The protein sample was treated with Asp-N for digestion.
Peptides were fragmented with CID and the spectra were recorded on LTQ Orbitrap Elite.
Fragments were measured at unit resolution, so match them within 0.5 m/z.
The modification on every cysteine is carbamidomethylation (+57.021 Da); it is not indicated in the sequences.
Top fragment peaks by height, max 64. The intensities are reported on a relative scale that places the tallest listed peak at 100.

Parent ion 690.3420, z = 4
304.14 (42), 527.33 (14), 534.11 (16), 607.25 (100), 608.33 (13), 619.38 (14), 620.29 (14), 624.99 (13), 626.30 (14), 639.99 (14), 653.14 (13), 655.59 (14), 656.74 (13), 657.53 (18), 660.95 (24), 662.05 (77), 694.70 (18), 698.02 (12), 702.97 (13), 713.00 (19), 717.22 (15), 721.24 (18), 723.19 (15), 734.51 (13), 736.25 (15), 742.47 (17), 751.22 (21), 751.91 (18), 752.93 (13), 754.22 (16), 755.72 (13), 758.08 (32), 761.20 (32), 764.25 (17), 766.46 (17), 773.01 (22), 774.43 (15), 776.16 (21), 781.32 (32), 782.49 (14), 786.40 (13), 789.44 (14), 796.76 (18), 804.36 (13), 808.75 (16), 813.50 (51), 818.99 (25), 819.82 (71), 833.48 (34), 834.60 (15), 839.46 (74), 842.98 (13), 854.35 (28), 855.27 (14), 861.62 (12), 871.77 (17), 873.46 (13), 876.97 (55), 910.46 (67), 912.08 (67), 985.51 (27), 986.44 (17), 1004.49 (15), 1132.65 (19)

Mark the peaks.
* 304.14 = y2 +ER
* 534.11 = y4 +DD
* 761.20 = y6 +NI
* 626.30 = y10 2+
* 694.70 = y11 2+ +H
* 751.22 = y12 2+ +I
* 912.08 = y15 2+ +ASY
* 985.51 = y16 2+ +F
* 839.46 = y21 3+
* 789.44 = b7
* 754.22 = b13 2+
* 742.47 = b19 3+ or y12-H2O 2+

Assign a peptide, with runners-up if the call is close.
DKKAFAQFASYIHAYKQNIDDER [near certain]